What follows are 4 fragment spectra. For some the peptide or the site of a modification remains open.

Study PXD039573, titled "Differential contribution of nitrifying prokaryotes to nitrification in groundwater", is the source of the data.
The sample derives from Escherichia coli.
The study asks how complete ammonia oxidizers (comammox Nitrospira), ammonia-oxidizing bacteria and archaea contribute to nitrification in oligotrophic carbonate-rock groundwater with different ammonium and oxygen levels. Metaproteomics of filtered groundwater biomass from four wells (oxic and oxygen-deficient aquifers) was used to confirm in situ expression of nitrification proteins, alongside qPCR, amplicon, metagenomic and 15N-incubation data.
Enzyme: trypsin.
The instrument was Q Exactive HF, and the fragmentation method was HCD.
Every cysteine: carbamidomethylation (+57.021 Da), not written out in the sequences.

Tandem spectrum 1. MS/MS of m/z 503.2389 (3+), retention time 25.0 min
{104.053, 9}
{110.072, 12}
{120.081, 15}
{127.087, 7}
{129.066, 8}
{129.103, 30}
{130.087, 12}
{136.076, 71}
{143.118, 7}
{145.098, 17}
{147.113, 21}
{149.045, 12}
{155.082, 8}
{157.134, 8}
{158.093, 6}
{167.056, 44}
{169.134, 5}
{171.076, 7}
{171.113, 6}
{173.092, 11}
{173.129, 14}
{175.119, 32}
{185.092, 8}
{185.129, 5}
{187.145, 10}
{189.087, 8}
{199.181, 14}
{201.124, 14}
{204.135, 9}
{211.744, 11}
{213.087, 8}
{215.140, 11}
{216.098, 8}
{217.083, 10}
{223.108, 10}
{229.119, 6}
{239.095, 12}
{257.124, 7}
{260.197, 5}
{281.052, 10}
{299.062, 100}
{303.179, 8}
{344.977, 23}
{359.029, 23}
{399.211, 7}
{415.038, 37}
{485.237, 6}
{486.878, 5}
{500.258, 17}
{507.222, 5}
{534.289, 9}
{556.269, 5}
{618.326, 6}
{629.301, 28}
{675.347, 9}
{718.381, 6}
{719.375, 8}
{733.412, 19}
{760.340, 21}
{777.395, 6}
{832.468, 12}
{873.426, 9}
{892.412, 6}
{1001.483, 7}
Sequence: YSQQQLMETSHR, probability 0.99
Mass error: +4.2 ppm
Neutral mass: 1506.695 Da
Order not shown by the fragments: Y1-Q4, S10-H11
Annotated peaks: imm. M 104.053; imm. H 110.072; imm. Y 136.076; y1-NH3 158.093; y1 175.119; a2 223.108; y3 399.211; y4 500.258; b4 507.222; y9-H2O 2+ 556.269; y5 629.301; y6 760.340; y7 873.426; y8 1001.483

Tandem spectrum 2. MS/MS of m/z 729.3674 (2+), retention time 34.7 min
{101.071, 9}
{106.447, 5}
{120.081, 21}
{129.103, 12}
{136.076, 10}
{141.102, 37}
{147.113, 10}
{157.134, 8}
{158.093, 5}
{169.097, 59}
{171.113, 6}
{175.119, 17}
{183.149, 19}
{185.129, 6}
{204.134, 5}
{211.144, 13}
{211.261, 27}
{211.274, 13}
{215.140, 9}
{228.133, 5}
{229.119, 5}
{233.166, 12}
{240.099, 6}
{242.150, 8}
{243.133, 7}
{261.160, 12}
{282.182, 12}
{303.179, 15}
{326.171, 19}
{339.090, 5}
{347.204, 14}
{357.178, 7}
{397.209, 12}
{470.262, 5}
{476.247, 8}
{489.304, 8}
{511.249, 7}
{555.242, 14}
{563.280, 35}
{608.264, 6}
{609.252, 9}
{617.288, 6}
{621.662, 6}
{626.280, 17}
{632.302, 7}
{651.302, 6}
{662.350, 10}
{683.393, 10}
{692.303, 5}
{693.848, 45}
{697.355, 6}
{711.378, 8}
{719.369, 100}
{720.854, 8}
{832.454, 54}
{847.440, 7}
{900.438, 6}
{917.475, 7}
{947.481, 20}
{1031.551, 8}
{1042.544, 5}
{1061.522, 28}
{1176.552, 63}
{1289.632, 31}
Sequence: APLDNDIGVSEATR, probability 0.99
Mass error: +3.1 ppm
Neutral mass: 1456.720 Da
Order not shown by the fragments: A12-T13
Annotated peaks: a2 141.102; y1-NH3 158.093; b2 169.097; internal-IG 171.113; y1 175.119; internal-PL-CO 183.149; internal-PL 211.144; internal-LD 229.119; b3 282.182; internal-PLD 326.171; y3 347.204; b4 397.209; y4 476.247; b5 511.249; internal-PLDND 555.242; y5 563.280; b6-H2O 608.264; b6-NH3 609.252; b6 626.280; y6 662.350; y13 2+ 693.848; y7 719.369; prec-NH3 2+ 720.854; y8 832.454; y9 947.481; y10 1061.522; y11 1176.552; y12 1289.632

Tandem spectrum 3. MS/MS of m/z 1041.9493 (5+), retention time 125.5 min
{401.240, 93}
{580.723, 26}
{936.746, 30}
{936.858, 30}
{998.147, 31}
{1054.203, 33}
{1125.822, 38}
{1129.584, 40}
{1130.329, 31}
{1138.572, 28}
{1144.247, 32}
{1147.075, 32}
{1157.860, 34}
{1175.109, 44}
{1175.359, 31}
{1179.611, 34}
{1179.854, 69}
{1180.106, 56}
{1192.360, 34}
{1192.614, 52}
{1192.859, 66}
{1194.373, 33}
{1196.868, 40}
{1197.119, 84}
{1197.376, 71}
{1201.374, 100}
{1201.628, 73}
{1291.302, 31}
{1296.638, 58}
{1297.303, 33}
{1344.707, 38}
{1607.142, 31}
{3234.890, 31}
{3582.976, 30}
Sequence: not identified
Neutral mass: 5204.710 Da

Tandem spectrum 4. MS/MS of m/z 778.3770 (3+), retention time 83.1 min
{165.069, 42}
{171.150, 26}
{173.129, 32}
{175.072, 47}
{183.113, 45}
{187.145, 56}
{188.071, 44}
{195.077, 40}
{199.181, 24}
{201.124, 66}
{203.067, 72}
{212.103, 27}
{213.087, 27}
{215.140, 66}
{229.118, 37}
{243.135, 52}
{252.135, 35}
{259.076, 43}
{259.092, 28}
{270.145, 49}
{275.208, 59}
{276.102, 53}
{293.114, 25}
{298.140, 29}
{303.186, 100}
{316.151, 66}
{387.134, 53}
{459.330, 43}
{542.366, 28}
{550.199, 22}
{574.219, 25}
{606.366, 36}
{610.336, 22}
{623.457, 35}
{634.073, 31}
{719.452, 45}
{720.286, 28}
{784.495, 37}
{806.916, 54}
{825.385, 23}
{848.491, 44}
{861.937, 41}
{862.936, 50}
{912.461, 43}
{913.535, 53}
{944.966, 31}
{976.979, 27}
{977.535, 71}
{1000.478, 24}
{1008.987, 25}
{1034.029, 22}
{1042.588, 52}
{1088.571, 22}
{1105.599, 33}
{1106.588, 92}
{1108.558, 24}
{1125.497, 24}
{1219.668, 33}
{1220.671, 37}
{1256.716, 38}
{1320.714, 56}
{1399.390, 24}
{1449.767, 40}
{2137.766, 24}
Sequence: not identified
Neutral mass: 2332.109 Da